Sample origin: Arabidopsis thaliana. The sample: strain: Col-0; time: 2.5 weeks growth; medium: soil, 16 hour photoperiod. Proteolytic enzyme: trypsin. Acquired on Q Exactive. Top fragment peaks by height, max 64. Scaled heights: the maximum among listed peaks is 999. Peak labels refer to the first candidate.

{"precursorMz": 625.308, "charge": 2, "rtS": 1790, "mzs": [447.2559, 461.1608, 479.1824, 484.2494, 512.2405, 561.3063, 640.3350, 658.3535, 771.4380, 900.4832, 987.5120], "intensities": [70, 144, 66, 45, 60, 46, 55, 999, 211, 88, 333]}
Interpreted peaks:
447.2559  y5
561.3063  y6 +N
658.3535  y7 +P
771.4380  y8 +I
900.4832  y9 +E
987.5120  y10 +S
479.1824  b4
640.3350  y7-H2O
461.1608  b4-H2O
Potential peptides:
* DFSEIPNSGGVK (confident, 99%)
Mods: none; Elemental formula: C54H84N14O20; Matched intensity: 95%; Cleavages seen: 6 of 11; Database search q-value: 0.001; Order taken from the database: D1-F2, S8-K12